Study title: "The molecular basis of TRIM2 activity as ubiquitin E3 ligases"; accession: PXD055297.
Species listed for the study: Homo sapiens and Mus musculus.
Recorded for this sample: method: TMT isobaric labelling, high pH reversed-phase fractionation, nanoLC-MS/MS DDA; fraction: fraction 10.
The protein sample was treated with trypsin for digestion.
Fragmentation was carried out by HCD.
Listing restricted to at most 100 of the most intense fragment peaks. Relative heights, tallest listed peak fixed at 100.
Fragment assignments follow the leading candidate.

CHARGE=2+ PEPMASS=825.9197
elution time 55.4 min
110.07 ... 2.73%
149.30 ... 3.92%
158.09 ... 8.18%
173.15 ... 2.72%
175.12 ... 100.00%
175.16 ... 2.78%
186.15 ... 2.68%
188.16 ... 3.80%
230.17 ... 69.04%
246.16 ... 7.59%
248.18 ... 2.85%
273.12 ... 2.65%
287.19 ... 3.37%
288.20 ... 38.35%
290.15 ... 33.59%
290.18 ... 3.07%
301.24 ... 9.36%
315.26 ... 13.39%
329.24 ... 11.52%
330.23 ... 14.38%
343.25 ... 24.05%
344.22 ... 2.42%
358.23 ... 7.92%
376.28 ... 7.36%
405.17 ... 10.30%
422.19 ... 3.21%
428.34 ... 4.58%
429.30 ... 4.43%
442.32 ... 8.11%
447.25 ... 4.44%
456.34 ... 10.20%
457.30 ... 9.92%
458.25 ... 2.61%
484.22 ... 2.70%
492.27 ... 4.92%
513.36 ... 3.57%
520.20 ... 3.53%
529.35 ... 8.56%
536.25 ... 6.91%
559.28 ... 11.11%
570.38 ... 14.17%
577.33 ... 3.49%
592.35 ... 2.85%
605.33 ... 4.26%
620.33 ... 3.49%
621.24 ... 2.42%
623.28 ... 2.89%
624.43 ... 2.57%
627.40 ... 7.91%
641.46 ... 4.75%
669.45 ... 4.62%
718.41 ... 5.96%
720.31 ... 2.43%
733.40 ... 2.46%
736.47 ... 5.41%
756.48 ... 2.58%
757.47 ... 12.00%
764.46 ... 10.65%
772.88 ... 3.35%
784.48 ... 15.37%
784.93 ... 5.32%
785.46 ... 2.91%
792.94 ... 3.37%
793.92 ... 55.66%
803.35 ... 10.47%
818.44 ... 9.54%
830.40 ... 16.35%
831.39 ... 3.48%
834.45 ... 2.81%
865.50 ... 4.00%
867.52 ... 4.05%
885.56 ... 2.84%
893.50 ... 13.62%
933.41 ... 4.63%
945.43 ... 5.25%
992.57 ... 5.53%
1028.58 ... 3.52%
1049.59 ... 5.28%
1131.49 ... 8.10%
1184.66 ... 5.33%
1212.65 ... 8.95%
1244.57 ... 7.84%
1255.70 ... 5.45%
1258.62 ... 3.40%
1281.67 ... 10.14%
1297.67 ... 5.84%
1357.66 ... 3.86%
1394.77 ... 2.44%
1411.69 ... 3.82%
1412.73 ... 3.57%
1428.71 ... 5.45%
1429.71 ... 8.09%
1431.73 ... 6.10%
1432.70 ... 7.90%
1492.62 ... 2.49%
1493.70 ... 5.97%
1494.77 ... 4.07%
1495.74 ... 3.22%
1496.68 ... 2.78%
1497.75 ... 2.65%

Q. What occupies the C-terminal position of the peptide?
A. Arginine (R)

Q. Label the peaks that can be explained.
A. y1-NH3 (158.09); y1 (175.12); tag ion (230.17); y2-NH3 (273.12); y2 (290.15); a1 (315.26); b1 (343.25); y3 (405.17); a2 (428.34); b2 (456.34); b3 (513.36); y4 (520.20); b4 (570.38); y5 (621.24); a5 (641.46); b5 (669.45); y6 (720.31); a6 (756.48); b6 (784.48); y7-CH4SO (803.35); b7-CH4SO (867.52); y11-CH4SO (1131.49); y12-CH4SO (1244.57)

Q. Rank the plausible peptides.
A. [TMT6plex]-LIGGVDM[Oxidation]VTDDDR
ID confidence: high
Runners-up: none close

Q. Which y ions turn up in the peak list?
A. y1, y2, y3, y4, y5 and y6.

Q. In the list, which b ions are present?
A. b1, b2, b3, b4, b5 and b6.